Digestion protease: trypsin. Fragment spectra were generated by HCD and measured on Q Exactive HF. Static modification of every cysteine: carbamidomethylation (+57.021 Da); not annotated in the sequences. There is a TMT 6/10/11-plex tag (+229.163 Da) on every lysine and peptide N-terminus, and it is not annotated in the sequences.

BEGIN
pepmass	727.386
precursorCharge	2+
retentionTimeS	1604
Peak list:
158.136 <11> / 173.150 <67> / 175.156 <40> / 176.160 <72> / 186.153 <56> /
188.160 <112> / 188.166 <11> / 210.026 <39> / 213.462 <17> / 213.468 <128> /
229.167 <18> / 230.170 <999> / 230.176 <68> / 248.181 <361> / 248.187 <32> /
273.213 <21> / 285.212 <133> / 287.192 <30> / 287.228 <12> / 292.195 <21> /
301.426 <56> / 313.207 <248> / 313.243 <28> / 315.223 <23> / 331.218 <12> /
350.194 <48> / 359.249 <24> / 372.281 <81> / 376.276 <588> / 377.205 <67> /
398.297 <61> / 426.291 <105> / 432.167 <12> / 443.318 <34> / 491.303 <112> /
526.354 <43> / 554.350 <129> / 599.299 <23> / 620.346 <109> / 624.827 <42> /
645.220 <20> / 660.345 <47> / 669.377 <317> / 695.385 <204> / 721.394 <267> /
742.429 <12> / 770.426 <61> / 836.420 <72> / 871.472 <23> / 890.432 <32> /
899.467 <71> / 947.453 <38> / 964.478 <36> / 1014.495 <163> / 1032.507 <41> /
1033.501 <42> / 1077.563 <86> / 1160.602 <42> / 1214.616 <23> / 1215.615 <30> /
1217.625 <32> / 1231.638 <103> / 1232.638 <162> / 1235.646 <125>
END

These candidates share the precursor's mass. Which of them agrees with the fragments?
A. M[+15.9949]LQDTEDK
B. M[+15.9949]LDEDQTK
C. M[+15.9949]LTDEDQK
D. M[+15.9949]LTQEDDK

A, sequence M[+15.9949]LQDTEDK. Matched b and y ion counts: 8 for A, 4 for B, 4 for C and 5 for D.

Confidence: very high
Annotated peaks:
| m/z | ion |
|---|---|
| 230.170 | whole tag |
| 359.249 | y1-NH3+ |
| 376.276 | y1+ |
| 377.205 | b1+ |
| 426.291 | b2-CH4SO+ |
| 491.303 | y2+ |
| 554.350 | b3-CH4SO+ |
| 620.346 | y3+ |
| 669.377 | b4-CH4SO+ |
| 695.385 | precursor-CH4SO++ |
| 721.394 | y4+ |
| 770.426 | b5-CH4SO+ |
| 836.420 | y5+ |
| 899.467 | b6-CH4SO+ |
| 947.453 | y6-NH3+ |
| 964.478 | y6+ |
| 1014.495 | b7-CH4SO+ |
| 1077.563 | y7+ |